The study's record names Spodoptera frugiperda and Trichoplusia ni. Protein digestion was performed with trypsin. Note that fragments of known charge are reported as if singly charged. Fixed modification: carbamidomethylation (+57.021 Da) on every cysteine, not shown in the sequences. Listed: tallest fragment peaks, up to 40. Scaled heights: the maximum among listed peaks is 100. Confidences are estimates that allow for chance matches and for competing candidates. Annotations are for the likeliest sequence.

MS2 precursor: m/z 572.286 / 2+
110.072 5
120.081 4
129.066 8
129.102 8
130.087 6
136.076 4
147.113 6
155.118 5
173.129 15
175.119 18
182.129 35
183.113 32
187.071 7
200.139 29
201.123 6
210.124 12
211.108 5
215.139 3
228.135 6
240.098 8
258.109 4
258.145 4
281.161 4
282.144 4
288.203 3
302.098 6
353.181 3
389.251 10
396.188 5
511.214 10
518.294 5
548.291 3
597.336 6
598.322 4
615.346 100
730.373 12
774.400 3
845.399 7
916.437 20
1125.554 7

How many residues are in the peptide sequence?
10 residues in total.

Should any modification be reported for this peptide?
No, there is none to report.

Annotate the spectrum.
y1 +R = 175.119, y2 +L = 288.203, y3 +T = 389.251, y4 +E = 518.294, y5 +P = 615.346, y6 +D = 730.373, y7 +D = 845.399, y8 +A = 916.437, b2 +QV = 228.135, y5-H2O = 597.336, y5-NH3 = 598.322, b2-H2O = 210.124, b2-NH3 = 211.108, b3-H2O = 281.161, b3-NH3 = 282.144, b4-H2O = 396.188, b5-H2O = 511.214, a2 = 200.139, AD internal = 187.071, TL internal = 215.139, ADD internal = 302.098

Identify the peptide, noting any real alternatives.
QVADDPETLR [99%]